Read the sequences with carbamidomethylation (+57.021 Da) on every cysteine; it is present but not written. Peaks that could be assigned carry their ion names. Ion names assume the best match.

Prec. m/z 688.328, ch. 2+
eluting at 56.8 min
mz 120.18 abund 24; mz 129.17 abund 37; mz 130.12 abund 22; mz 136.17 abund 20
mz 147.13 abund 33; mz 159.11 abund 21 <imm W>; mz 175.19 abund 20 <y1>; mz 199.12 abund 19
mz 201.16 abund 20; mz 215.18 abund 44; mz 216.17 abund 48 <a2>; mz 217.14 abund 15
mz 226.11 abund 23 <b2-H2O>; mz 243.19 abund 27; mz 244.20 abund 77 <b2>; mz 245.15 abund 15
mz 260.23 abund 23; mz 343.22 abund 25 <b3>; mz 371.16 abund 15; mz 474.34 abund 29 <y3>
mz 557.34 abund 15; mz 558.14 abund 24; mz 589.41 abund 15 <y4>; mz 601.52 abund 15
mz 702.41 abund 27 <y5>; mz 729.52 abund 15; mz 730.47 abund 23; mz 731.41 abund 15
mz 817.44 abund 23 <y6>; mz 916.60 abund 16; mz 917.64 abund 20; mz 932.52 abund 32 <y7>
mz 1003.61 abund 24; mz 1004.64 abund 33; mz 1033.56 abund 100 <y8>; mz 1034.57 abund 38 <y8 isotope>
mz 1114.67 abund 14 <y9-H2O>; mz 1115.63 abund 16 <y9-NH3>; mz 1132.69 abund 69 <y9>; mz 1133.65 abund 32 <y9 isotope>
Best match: NEVTDDIDWIR
Confidence: very high
Mods: none | Molecular formula: C59H90N16O22 | Calculated mass: 1374.6416 Da | Bonds covered: 8 of 10 | From protein: MAM domain-containing protein (A0A913XHK4) | Position in protein: 1395-1405 | Organism: Exaiptasia diaphana | Measured neutral mass: 1374.641 Da

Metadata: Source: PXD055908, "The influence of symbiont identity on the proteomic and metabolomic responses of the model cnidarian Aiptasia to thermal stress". The sample was prepared from Exaiptasia diaphana. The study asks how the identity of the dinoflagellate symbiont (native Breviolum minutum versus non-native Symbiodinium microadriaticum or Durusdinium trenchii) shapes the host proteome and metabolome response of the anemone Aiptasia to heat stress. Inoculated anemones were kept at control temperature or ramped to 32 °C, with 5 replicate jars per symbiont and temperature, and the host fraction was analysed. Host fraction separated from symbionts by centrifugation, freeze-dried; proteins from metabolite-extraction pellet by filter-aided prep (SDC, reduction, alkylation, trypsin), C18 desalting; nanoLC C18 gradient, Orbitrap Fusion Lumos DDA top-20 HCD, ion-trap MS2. The sample: material: host tissue fraction (symbionts removed). Proteins were cut into peptides with trypsin. Run on Orbitrap Fusion Lumos, fragmented with HCD. Fragment masses are of low resolution, good to about 0.5 m/z.